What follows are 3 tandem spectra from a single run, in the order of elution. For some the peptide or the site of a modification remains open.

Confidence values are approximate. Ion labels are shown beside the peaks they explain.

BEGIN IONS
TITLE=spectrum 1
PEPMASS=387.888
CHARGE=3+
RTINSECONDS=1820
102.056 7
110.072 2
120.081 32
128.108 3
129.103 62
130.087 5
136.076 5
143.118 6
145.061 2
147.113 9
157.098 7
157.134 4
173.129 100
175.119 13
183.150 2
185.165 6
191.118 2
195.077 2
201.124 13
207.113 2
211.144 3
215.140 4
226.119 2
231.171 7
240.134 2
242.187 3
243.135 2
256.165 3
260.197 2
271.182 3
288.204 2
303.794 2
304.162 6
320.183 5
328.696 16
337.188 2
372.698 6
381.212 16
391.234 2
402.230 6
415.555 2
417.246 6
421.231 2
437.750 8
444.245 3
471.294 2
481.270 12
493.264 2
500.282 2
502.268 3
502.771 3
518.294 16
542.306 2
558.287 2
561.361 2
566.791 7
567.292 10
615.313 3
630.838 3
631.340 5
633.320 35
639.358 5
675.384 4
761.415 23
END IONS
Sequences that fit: unknown

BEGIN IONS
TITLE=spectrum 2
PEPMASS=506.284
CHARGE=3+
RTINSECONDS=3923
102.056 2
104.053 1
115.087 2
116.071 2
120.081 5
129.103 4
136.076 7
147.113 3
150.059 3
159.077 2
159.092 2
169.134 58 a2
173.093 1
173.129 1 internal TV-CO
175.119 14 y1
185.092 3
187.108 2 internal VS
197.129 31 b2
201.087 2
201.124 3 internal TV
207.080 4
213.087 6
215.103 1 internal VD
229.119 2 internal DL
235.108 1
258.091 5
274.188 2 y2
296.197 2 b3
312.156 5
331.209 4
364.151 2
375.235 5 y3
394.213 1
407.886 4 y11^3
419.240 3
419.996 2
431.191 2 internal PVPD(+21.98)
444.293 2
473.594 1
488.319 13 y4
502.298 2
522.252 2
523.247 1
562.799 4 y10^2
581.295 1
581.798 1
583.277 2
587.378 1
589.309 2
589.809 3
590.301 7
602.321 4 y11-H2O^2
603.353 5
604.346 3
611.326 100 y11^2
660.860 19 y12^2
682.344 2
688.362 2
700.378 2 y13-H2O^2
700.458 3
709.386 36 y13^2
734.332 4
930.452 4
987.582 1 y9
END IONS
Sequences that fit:
* VPVPDVSVVDLTVR and a sodium ion in place of a proton (+21.982 Da), position not fixed by the fragments - 0.90

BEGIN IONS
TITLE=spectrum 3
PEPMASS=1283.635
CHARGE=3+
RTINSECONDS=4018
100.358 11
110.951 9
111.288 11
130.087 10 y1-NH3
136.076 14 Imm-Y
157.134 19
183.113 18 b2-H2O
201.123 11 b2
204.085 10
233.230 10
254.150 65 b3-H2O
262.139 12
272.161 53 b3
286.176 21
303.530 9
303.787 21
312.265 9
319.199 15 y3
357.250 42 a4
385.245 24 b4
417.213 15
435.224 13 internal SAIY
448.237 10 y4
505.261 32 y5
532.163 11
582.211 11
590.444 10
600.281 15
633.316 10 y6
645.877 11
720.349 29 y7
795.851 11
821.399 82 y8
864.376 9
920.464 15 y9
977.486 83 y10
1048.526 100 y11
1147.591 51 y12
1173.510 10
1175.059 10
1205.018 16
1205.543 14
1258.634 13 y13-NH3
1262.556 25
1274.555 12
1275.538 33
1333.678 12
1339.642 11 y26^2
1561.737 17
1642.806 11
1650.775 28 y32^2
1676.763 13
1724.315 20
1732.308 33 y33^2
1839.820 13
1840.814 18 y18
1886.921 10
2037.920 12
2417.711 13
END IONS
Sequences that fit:
* LSAIYGGTYMLDKPVEGIVYDDN(+0.98)GQVAGVTSQGETAK at M+1 - 0.70
* LSAIYGGTYMLDKPVEGIVYDDNGQVAGVTSQGETAK at M+2 - 0.15
A deamidated peptide is hard to tell from a heavier isotope of the unmodified one.

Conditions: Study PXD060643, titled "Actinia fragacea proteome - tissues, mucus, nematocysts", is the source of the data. Biological source: Actinia fragacea. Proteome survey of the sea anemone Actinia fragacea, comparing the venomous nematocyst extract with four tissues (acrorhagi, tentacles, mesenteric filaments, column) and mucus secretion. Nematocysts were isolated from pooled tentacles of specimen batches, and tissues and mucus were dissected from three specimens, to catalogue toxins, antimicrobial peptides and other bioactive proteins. The proteins had been digested by trypsin. Which instrument and fragmentation? Q Exactive HF and HCD.